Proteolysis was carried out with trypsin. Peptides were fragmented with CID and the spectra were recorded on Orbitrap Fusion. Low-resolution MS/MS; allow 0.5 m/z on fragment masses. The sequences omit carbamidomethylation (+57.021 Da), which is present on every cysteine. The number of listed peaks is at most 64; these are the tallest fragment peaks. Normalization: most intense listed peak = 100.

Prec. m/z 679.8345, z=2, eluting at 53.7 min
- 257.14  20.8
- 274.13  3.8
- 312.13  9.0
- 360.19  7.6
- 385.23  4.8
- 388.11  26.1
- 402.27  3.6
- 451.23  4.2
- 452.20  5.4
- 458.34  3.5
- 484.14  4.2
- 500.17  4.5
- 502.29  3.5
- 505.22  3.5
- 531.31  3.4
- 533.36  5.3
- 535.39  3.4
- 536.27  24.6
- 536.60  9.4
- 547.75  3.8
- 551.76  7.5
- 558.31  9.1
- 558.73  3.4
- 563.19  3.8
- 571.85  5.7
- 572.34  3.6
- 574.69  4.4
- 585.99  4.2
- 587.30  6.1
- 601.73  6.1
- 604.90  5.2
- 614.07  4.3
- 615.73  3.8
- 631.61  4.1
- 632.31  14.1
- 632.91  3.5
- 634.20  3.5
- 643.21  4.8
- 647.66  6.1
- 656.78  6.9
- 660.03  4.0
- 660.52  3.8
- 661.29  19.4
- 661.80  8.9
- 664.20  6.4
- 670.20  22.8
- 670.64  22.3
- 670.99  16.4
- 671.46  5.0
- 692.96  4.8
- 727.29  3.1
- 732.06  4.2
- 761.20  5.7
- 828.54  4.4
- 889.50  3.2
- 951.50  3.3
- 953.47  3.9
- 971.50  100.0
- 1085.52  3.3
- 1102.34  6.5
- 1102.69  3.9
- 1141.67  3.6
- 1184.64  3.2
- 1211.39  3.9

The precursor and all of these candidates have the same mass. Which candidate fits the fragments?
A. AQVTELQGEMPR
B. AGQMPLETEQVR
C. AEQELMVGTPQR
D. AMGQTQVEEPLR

Answer: B

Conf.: 99%
Ions assigned:
971.50  y(8)
388.11  b(4)
670.64  precursor-H2O^2
257.14  b(3)
632.31  y(5)
360.19  a(4)
551.76  y(9)^2
385.23  y(3)-NH3
953.47  y(8)-H2O
274.13  y(2)
615.73  y(10)^2
402.27  y(3)
531.31  y(4)
1184.64  b(11)
727.29  b(7)